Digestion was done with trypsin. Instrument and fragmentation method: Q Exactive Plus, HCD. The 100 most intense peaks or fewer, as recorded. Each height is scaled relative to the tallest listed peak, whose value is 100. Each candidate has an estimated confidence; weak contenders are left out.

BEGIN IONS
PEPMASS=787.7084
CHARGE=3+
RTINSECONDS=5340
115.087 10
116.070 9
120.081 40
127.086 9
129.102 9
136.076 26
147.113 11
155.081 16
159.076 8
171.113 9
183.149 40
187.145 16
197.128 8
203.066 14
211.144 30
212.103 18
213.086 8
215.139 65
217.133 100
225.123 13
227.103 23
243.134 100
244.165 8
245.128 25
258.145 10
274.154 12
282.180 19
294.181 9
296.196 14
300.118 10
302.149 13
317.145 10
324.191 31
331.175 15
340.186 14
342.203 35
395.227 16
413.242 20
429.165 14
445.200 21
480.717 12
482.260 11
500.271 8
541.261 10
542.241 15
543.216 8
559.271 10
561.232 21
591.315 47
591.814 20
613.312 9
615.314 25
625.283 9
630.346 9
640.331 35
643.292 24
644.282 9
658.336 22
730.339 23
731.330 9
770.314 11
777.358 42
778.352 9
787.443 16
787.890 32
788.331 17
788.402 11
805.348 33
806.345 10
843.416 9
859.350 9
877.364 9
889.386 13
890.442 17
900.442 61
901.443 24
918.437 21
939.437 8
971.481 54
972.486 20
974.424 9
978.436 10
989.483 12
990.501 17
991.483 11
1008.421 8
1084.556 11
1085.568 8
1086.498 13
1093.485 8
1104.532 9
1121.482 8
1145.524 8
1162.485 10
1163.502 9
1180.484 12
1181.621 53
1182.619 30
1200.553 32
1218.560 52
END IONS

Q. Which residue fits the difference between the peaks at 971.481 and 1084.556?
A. The observed gap, 113.075, agrees with the residue mass of leucine or isoleucine (L/I), 113.084.

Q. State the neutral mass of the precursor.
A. Computed: 2360.103 Da. Method: (m/z − 1.00728) × 3.

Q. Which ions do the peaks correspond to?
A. 900.442 [y8]; 971.481 [y9]; 1181.621 [y11]; 591.315 [y11²⁺]; 120.081 [imm F]; 1182.619 [y11 iso1]; 136.076 [imm Y]; 615.314 [y5]; 643.292 [b6]; 901.443 [y8 iso1]; 730.339 [y6]; 591.814 [y11²⁺ iso1]; 972.486 [y9 iso1]; 282.180 [internal APL]; 542.241 [b5]; 203.066 [b2]; 429.165 [b4]; 340.186 [internal PEL]; 1180.484 [b11]; 147.113 [y1]; 1084.556 [y10]; 300.118 [b3]; 1162.485 [b11-H2O]; 541.261 [y4-NH3]; 129.102 [y1-H2O]; 294.181 [y2]; 843.416 [y7]; 625.283 [b6-H2O]; 1085.568 [y10 iso1]; 1008.421 [b9]

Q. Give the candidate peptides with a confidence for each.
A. SDPELTSDYTAPLAGIDGTYFK
ID confidence: near certain, 98%